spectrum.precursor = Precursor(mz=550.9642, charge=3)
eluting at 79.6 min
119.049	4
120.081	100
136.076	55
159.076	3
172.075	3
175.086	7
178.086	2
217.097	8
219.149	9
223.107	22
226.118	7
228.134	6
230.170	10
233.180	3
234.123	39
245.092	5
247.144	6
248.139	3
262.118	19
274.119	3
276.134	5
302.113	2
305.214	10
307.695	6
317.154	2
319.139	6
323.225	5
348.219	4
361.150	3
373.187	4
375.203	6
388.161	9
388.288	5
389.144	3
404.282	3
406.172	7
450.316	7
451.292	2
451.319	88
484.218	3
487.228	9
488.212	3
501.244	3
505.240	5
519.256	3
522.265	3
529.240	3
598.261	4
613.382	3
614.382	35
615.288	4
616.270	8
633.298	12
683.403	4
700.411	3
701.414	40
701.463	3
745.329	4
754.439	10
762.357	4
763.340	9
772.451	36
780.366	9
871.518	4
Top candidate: NFGSVQFVASYK[+304.2071] (0.99)
Modifications: a TMTpro tag on K12; Formula: C71[13C]7H116N16[15N]2O21; Calculated monoisotopic mass: 1649.8738 Da; Intensity explained: 81%; Backbone bonds with an ion: 10 of 11; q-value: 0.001; Protein's organism: Homo sapiens; Precursor neutral mass: 1649.871 Da; Order taken from the database: N1-F2
Interpreted peaks:
119.049	4 = ?
120.081	100 = imm F
136.076	55 = imm Y
159.076	3 = int(AS)
172.075	3 = ?
175.086	7 = ?
178.086	2 = ?
217.097	8 = ?
219.149	9 = int(FV-CO)
223.107	22 = ?
226.118	7 = ?
228.134	6 = int(VQ)
230.170	10 = ?
233.180	3 = ?
234.123	39 = a2
245.092	5 = b2-NH3
247.144	6 = int(FV)
248.139	3 = int(QF-CO)
262.118	19 = b2
274.119	3 = ?
276.134	5 = int(QF)
302.113	2 = b3-NH3
305.214	10 = tag ion
307.695	6 = y2 2+
317.154	2 = ?
319.139	6 = b3
323.225	5 = ?
348.219	4 = ?
361.150	3 = ?
373.187	4 = ?
375.203	6 = int(VQF)
388.161	9 = b4-H2O
388.288	5 = ?
389.144	3 = b4-NH3
404.282	3 = ?
406.172	7 = b4
450.316	7 = ?
451.292	2 = ?
451.319	88 = y1
484.218	3 = ?
487.228	9 = b5-H2O
488.212	3 = b5-NH3
501.244	3 = ?
505.240	5 = b5
519.256	3 = ?
522.265	3 = ?
529.240	3 = ?
598.261	4 = ?
613.382	3 = ?
614.382	35 = y2
615.288	4 = b6-H2O
616.270	8 = b6-NH3
633.298	12 = b6
683.403	4 = y3-H2O
700.411	3 = ?
701.414	40 = y3
701.463	3 = ?
745.329	4 = ?
754.439	10 = y4-H2O
762.357	4 = b7-H2O
763.340	9 = b7-NH3
772.451	36 = y4
780.366	9 = b7
871.518	4 = y5

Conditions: The sample comes from Homo sapiens. The peptides result from digestion with trypsin. Fragmentation by HCD; spectra measured on Orbitrap Exploris 480.